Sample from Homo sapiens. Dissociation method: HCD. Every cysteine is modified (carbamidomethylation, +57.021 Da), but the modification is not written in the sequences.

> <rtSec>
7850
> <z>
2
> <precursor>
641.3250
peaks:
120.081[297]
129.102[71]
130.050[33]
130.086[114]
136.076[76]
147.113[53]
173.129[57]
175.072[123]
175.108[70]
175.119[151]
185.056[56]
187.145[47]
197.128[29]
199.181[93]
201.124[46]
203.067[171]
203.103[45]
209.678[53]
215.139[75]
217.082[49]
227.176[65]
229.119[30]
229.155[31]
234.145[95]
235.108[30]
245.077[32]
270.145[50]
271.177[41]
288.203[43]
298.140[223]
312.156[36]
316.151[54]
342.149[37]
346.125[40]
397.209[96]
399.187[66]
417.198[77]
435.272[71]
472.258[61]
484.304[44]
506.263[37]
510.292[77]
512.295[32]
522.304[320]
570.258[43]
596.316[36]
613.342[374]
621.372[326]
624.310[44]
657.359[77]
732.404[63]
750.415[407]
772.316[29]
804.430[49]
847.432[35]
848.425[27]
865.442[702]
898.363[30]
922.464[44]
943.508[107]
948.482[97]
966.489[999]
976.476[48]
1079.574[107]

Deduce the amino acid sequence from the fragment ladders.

Since the precursor at m/z 641.3250 has charge 2+, its neutral mass is 1280.635 Da.

y ladder, starting at 19.018 for water plus a proton, read from the C-terminus:
y1 175.119: +156.101 = R
y2 288.203: +113.084 = L/I
y3 435.272: +147.069 = F
y4 522.304: +87.032 = S
y5 621.372: +99.068 = V
y6 750.415: +129.043 = E
y7 865.442: +115.027 = D
y8 966.489: +101.047 = T
y9 1079.574: +113.085 = L/I
How far from the last y ion to MH+? 202.07 = perhaps A + M, or D + S (order unknown)

b fragments, read from the N-terminus, starting with one proton (1.007):
b2 203.067: +202.060 = perhaps A + M, or D + S (order unknown)
b3 316.151: +113.084 = L/I
b4 417.198: +101.047 = T

These steps get as far as (202.060 Da)LTDEVSFLR, leaving the gaps open. Read L as L or I.

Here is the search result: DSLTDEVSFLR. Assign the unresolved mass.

Gap 202.060 -> DS (202.059)
Its calculated mass is 1280.625 Da, and the precursor gives 1280.635.

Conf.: good
Marked peaks:
  120.081 immonium F
  173.129 internal SL-CO
  175.072 a2
  175.119 y1
  185.056 b2-H2O
  187.145 internal LT-CO
  197.128 internal LT-H2O
  201.124 internal SL
  203.067 b2
  215.139 internal LT
  217.082 internal TD
  229.119 internal EV
  235.108 internal SF
  245.077 internal DE
  271.177 y2-NH3
  288.203 y2
  298.140 b3-H2O
  316.151 b3
  346.125 internal TDE
  399.187 b4-H2O
  417.198 b4
  435.272 y3
  522.304 y4
  621.372 y5
  732.404 y6-H2O
  750.415 y6
  847.432 y7-H2O
  865.442 y7
  948.482 y8-H2O
  966.489 y8
  1079.574 y9